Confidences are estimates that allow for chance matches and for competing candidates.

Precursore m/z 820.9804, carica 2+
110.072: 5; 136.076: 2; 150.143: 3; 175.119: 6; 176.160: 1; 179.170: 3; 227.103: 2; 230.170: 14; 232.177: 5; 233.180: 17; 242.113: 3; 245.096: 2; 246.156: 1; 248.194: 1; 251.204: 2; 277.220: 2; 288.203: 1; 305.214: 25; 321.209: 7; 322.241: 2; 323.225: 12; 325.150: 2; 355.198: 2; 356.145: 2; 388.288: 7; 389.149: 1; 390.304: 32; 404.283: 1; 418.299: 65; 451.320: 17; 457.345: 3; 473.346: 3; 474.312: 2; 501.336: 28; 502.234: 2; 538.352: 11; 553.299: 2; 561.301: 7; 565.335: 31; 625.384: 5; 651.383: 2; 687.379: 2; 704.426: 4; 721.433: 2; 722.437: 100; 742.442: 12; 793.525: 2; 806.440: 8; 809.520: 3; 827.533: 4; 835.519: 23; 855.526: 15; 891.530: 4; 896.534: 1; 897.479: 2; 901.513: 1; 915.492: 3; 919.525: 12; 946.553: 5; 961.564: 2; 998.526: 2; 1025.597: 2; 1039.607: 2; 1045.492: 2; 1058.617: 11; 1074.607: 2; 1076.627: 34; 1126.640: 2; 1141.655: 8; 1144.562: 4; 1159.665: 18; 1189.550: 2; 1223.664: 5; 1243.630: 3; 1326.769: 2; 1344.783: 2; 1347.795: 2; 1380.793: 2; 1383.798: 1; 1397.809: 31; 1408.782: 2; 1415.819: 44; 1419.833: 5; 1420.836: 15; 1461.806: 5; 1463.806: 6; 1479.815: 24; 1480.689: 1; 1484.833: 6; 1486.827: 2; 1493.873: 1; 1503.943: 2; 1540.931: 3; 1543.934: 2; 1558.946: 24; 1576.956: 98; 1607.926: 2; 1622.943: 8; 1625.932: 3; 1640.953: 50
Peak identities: 451.32 is y1 +K[TMTpro]; 538.35 is y2 +S; 625.38 is y3 +S; 722.44 is y4 +P; 835.52 is y5 +L; 1076.63 is y7 +P[Oxidation]Q; 1223.66 is y8 +M[Oxidation]; 418.30 is b1 +[TMTpro]-I; 565.34 is b2 +M[Oxidation]; 806.44 is b4 +P[Oxidation]Q; 919.53 is b5 +L; 704.43 is y4-H2O; 946.55 is y6-NH3; 1058.62 is y7-H2O; 1159.67 is y8-CH4SO; 501.34 is b2-CH4SO; 742.44 is b4-CH4SO; 855.53 is b5-CH4SO; 901.51 is b5-H2O; 1039.61 is b7-CH4SO; 1126.64 is b8-CH4SO; 390.30 is a1; 891.53 is a5; 1640.95 is precursor; 355.20 is int P[Oxidation]QL; 389.15 is int M[Oxidation]P[Oxidation]Q; 502.23 is int M[Oxidation]P[Oxidation]QL; 305.21 is tag ion
Leading candidate: [TMTpro]-IM[Oxidation]P[Oxidation]QLPSSK[TMTpro] (prob. 0.75)

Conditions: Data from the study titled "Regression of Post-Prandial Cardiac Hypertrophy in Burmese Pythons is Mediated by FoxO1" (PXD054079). Sample species: Python bivittatus. Recorded for this sample: material: heart ventricle tissue; mixed: pooled feeding timepoints (TMT multiplex). Proteins were subjected to digestion with trypsin. The peptides were measured on Q Exactive HF-X. The software merged each recognised isotope cluster into one peak at charge 1.